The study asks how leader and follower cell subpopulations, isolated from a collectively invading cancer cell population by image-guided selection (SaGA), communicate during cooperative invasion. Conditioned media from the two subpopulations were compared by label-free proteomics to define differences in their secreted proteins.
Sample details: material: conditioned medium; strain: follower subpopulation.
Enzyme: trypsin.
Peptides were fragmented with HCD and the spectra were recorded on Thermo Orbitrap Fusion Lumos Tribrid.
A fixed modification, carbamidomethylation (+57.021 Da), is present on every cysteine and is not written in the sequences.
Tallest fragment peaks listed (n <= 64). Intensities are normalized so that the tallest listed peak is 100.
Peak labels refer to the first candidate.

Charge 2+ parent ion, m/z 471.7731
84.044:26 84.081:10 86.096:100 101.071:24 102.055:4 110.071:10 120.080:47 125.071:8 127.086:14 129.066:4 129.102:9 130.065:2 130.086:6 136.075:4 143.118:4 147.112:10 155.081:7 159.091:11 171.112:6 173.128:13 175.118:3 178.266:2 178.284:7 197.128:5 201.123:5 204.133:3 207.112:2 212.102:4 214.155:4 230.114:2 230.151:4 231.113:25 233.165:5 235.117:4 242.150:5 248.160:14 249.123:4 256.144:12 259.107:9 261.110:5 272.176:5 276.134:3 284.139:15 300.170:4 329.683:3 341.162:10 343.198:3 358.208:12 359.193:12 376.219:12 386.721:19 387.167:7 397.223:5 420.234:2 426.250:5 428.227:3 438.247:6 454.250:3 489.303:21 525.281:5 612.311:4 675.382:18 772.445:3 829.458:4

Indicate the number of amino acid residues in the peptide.
Residues: 8.

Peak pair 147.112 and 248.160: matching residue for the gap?
A residue mass of 101.048, that of threonine (T), matches the observed gap of 101.048.

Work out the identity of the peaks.
84.044: Imm-Q-NH3, 84.081: Imm-K-NH3, 86.096: Imm-L/I, 101.071: Imm-Q, 127.086: int(GP-CO), 129.102: y1-H2O, 130.086: y1-NH3, 143.118: a2, 147.112: y1, 155.081: int(GP), 159.091: Imm-W, 171.112: b2, 212.102: int(QT-H2O), 214.155: int(IQ-CO), 230.114: int(QT), 230.151: y2-H2O, 242.150: int(IQ), 248.160: y2, 256.144: int(PW-CO), 272.176: int(WI-CO), 284.139: int(PW), 300.170: int(WI), 329.683: y5-NH3^2+, 341.162: int(GPW), 343.198: int(IQT), 358.208: y3-H2O, 359.193: y3-NH3, 376.219: y3, 386.721: y6^2+, 397.223: int(PWI), 428.227: int(WIQ), 489.303: y4, 525.281: int(PWIQ), 675.382: y5, 829.458: y7

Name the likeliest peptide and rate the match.
1. IGPWIQTK: very strong

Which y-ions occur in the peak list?
y1, y2, y3, y4, y5, y6 and y7.

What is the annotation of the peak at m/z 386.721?
m/z 386.721 corresponds to y6^2+, i.e. the last 6 residues (PWIQTK), charge 2+.

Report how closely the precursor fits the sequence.
The theoretical value, m/z 471.7740, yields a relative error of -1.9 ppm.

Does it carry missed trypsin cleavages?
Zero.